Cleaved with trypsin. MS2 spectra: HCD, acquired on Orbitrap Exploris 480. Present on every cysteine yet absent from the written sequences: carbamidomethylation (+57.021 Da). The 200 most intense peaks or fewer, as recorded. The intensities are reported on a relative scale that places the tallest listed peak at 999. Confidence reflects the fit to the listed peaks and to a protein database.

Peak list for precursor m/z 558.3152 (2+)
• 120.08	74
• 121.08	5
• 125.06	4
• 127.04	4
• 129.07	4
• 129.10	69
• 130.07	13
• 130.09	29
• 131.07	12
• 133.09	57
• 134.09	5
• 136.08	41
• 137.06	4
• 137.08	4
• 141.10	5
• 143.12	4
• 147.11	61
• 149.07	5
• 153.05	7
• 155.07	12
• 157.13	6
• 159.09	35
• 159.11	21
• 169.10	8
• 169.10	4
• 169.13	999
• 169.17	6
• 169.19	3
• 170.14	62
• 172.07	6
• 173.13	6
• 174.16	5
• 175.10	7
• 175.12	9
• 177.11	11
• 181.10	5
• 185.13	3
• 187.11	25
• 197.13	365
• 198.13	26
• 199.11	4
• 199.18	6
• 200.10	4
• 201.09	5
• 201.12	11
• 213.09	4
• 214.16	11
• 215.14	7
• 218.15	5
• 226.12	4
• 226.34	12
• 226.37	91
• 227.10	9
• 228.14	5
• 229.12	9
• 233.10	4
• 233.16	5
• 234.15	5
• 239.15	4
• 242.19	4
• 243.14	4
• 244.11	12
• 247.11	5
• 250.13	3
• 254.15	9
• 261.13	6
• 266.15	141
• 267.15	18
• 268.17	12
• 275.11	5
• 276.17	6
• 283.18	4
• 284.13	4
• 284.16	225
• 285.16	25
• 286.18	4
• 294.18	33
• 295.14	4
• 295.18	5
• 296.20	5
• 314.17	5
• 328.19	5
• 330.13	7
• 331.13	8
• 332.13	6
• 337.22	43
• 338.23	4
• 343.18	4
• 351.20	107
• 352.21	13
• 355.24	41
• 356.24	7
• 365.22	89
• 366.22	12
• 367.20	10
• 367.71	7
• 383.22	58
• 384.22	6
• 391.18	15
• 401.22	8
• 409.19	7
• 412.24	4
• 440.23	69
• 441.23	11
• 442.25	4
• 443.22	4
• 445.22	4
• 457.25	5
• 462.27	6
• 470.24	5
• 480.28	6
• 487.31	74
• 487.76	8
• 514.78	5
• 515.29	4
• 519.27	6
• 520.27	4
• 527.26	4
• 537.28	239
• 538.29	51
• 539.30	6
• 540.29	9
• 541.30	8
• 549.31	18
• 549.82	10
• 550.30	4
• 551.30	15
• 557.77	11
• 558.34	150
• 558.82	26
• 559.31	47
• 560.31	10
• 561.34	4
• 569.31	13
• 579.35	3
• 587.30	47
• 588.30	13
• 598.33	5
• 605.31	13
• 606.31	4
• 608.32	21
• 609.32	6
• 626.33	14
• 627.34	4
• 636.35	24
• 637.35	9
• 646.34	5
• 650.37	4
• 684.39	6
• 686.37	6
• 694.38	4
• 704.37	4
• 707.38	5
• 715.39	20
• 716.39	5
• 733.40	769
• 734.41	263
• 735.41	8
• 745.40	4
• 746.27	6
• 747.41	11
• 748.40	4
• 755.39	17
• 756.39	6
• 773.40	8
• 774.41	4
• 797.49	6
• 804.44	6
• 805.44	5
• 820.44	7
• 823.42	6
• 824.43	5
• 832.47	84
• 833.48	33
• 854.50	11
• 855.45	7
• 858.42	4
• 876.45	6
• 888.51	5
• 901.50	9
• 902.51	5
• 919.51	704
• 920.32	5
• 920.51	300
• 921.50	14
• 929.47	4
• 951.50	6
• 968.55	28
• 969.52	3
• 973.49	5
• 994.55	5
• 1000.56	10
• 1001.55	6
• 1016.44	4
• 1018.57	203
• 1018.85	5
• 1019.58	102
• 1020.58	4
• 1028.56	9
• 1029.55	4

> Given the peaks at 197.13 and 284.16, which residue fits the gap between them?
That is a gap of 87.03, so it matches serine (S) (residue mass 87.03).

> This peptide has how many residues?
Peptide length = 10 residues.

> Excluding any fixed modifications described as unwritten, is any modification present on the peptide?
No, none to report.

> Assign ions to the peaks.
Imm-F	120.08
Imm-F isotope	121.08
y1-H2O	129.10
y1-NH3	130.09
y1	147.11
Imm-W	159.09
internal-VS-CO	159.11
internal-VS-H2O	169.10
a2	169.13
a2 isotope	170.14
internal-VS	187.11
b2	197.13
b2 isotope	198.13
internal-WG	244.11
b3-H2O	266.15
b3-H2O isotope	267.15
y2-H2O	276.17
b3	284.16
b3 isotope	285.16
y2	294.18
y2 isotope	295.18
internal-VPV	296.20
internal-VWG	343.18
y3	351.20
y3 isotope	352.21
b4-H2O	365.22
b4-H2O isotope	366.22
y6++	367.20
y6++ isotope	367.71
internal-WGF	391.18
internal-PVWG	440.23
internal-PVWG isotope	441.23
b5	480.28
y4-H2O	519.27
y4	537.28
y4 isotope	538.29
precursor-H2O++	549.31
precursor-H2O++ isotope	549.82
b6-H2O	561.34
b6	579.35
internal-PVWGF	587.30
internal-PVWGF isotope	588.30
y5	636.35
y5 isotope	637.35
y6	733.40
y6 isotope	734.41
y6 2nd isotope	735.41
b7-H2O	747.41
b8-H2O	804.44
y7	832.47
y7 isotope	833.48
y8-H2O	901.50
y8	919.51
y8 isotope	920.51
y8 2nd isotope	921.50
b9	969.52
y9-H2O	1000.56
y9-NH3	1001.55
y9	1018.57
y9 isotope	1019.58
y9 2nd isotope	1020.58

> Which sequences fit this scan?
1) PVSVPVWGFK (almost certain, 99%)